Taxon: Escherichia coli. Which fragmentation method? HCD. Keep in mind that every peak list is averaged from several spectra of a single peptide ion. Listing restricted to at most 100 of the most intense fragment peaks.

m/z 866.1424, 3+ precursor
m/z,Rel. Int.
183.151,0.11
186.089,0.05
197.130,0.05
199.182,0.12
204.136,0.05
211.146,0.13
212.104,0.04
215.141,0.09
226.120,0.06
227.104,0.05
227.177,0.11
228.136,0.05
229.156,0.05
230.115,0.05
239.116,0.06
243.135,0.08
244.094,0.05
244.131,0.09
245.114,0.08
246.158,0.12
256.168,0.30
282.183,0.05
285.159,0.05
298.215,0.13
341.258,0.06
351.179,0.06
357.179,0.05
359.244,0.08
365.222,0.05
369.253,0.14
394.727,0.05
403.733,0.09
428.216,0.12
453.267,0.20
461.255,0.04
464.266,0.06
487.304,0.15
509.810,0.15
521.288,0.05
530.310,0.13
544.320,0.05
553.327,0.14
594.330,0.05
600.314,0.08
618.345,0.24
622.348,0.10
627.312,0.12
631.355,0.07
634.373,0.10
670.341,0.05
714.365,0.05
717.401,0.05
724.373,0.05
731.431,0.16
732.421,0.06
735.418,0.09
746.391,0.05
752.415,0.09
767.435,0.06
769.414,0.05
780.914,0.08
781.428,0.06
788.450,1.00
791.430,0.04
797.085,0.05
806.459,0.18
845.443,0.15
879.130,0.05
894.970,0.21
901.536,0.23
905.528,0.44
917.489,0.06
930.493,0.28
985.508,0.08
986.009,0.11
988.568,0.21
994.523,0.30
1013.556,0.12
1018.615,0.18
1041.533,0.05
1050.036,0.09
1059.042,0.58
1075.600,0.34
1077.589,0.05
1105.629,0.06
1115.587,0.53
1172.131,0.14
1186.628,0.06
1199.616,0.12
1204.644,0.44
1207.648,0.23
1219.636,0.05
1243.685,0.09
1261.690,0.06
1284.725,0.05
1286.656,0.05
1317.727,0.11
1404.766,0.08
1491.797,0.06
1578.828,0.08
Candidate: AAHALGLTAVISSSIESSLGLMQLAR
Probability correct: 99%
Lower-ranked matches: nothing close
Order not fixed by the main ion series: A1-A4, A25-R26
Fragment matches: int LT-H2O 197.130, int LT 215.141, int IE 243.135, y2 246.158, b4 351.179, y3 359.244, y7²⁺ 394.727, b9²⁺ 403.733, b10²⁺ 453.267, b5 464.266, y4 487.304, b11²⁺ 509.810, b6 521.288, b12-H2O²⁺ 544.320, b12²⁺ 553.327, y5 618.345, b14-H2O²⁺ 631.355, b7 634.373, y6 731.431, b8 735.418, b16-H2O²⁺ 752.415, y15-H2O²⁺ 780.914, y15-H2O²⁺ isotope 781.428, y7 788.450, b9 806.459, y8 901.536, b10 905.528, y9 988.568, b11 1018.615, y10 1075.600, y11-H2O 1186.628, y11 1204.644, b14-H2O 1261.690, y12 1317.727, y13 1404.766, y14 1491.797, y15 1578.828